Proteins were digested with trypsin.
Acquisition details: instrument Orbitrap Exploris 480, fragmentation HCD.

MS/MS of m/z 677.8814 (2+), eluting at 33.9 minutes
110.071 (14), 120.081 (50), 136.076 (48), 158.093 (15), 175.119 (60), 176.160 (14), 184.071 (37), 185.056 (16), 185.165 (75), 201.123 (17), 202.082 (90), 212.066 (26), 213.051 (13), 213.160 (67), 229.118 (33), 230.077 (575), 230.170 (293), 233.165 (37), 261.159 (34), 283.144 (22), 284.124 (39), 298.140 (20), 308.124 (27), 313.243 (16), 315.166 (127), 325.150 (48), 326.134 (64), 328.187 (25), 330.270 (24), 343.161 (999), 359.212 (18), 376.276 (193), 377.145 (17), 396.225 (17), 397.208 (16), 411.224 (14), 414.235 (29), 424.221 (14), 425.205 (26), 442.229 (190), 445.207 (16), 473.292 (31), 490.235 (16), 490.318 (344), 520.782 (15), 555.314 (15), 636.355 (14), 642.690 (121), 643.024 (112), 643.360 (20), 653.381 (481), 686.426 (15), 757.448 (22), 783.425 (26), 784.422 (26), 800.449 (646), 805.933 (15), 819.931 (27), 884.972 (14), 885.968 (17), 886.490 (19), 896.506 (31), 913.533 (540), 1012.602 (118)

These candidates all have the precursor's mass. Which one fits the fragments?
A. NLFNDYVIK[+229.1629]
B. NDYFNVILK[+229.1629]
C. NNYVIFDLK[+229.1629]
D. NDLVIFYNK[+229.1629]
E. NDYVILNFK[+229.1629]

Candidate D. Matched b and y ions by option: 1 for A, 2 for B, 1 for C, 10 for D and 2 for E.

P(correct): 99%
Labelled peaks:
ion	m/z
b3	343.16
y4	800.45
b2	230.08
y5	913.53
y3	653.38
y2	490.32
tag ion	230.17
y1	376.28
b4	442.23
a3	315.17
y6	1012.60
a2	202.08
LV-CO internal	185.17
LV internal	213.16
b3-NH3	326.13
imm(F)	120.08
b3-H2O	325.15
imm(Y)	136.08
IF-CO internal	233.17
IF internal	261.16
DL internal	229.12
y2-NH3	473.29
y5-NH3	896.51
a4	414.24
y4-NH3 13C	784.42
b4-NH3	425.21
y4-NH3	783.43
b2-H2O	212.07
DLV internal	328.19
DL-CO internal	201.12
b5	555.31
y3-NH3	636.36
b4-H2O	424.22
b2-NH3	213.05